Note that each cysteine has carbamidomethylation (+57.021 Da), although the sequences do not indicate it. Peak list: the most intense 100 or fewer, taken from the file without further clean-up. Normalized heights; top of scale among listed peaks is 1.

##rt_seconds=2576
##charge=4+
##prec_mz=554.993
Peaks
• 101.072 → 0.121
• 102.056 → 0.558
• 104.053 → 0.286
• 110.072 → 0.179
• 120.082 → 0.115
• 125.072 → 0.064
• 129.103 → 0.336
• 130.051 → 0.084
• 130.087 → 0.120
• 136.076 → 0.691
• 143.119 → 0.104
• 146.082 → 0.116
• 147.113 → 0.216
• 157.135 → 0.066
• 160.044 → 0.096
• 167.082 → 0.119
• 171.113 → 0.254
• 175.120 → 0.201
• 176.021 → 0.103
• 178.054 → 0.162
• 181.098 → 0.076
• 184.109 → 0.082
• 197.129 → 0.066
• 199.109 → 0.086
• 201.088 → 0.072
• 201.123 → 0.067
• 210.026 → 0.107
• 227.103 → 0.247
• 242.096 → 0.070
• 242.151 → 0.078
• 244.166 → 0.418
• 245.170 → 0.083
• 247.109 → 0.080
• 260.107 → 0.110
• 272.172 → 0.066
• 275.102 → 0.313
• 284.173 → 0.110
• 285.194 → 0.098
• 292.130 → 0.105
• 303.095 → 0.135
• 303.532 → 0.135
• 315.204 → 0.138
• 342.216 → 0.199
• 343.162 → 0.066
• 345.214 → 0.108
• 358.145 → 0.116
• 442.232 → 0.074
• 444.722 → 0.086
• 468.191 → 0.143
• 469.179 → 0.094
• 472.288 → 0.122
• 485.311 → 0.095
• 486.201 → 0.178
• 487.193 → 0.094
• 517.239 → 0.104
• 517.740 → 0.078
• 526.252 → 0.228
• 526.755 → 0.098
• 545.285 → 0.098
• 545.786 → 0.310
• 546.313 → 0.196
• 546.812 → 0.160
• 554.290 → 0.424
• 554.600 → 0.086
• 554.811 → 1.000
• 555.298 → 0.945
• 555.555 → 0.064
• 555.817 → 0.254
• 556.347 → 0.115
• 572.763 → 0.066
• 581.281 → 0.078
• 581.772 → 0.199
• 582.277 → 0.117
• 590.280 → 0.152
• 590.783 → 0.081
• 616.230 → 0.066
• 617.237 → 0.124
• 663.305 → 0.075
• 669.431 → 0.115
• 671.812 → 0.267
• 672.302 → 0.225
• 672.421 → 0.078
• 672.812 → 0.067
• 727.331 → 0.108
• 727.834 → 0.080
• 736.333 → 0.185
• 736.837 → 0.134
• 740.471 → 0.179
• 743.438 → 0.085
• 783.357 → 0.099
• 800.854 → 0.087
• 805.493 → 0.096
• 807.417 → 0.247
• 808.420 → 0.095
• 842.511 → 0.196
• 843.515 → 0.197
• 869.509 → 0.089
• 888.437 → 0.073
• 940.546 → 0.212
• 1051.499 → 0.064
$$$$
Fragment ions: 101.072 (a1+), 102.056 (Imm-E), 104.053 (Imm-M), 110.072 (Imm-H), 120.082 (Imm-F), 129.103 (y1-H2O+), 130.087 (y1-NH3+), 136.076 (Imm-Y), 147.113 (y1+), 242.096 (b2-H2O+), 260.107 (b2+), 284.173 (y2+), 358.145 (internal MPE), 444.722 (y7++), 468.191 (b4-H2O+), 469.179 (b4-NH3+), 486.201 (b4+), 517.239 (y8-H2O++), 517.740 (y8-H2O++ iso1), 526.252 (y8++), 526.755 (y8++ iso1), 581.281 (y9-H2O++), 581.772 (y9-NH3++), 582.277 (y9-NH3++ iso1), 590.280 (y9++), 590.783 (y9++ iso1), 616.230 (internal PEMEE), 617.237 (b5+), 663.305 (y10-NH3++), 671.812 (y10++), 727.331 (y11-H2O++), 727.834 (y11-H2O++ iso1), 736.333 (y11++), 736.837 (y11++ iso1), 800.854 (y12++), 888.437 (y7+), 1051.499 (y8+)
ID: QMPEMEEYQYGFRDEHK (secure, 99%)
Mods: none | Elemental formula: C96H137N25O32S2 | Monoisotopic mass: 2215.9303 Da | Share of listed intensity explained: 37% | Cleavages seen: 10 of 16 | Observed mass: 2215.943 Da | Order not fixed by the main ion series: Q1-M2, P3-E4, G11-E15

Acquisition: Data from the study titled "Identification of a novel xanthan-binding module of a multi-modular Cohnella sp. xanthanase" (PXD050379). Derived from Cohnella sp. Sample details: strain: 56 VKM B-36720; genome: JAZDQE000000000; material: culture supernatant (secretome); extract: in-gel tryptic digest. Protein digestion was performed with trypsin. Instrument used: Q Exactive HF. Fragmentation used: HCD.